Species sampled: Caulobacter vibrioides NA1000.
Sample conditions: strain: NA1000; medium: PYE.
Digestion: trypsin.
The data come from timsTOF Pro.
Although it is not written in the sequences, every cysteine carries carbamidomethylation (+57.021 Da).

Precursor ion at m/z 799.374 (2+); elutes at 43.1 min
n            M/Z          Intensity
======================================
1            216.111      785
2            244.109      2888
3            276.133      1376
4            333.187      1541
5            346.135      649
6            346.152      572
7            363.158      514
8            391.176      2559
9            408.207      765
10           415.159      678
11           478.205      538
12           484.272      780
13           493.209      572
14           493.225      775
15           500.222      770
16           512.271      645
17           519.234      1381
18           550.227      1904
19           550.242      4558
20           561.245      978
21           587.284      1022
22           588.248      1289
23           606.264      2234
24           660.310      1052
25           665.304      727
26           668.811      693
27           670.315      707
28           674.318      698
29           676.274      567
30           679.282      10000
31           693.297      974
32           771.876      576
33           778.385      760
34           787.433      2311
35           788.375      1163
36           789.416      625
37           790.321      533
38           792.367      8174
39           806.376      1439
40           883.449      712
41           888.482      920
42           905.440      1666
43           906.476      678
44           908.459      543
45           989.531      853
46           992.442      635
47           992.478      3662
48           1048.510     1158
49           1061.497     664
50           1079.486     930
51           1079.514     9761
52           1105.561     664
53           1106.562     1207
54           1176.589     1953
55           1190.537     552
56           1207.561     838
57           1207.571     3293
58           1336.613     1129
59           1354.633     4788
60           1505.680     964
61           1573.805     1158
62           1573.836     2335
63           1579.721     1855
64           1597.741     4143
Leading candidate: GWFQSSLLEGCGTR, probability 0.99
Modified residues: only the fixed ones; Formula: C69H104N20O22S; Calculated monoisotopic mass: 1596.7355 Da; Bonds covered: 10 of 13; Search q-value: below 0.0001; Protein's organism: Caulobacter vibrioides; Precursor neutral mass: 1596.733 Da; Residues the ladder does not order: G1-W2, G12-R14
Ion assignments: 216.111: a2+, 244.109: b2+, 276.133: int(FQ), 333.187: y3+, 391.176: b3+, 493.225: y4+, 519.234: b4+, 550.242: y5+, 588.248: b5-H2O+, 606.264: b5+, 665.304: a6+, 668.811: y12-H2O++, 676.274: b6-NH3+, 679.282: y6+, 693.297: b6+, 778.385: a7+, 788.375: b7-H2O+, 792.367: y7+, 806.376: b7+, 905.440: y8+, 992.478: y9+, 1048.510: b9+, 1061.497: y10-H2O+, 1079.514: y10+, 1190.537: y11-NH3+, 1207.571: y11+, 1336.613: y12-H2O+, 1354.633: y12+, 1597.741: prec+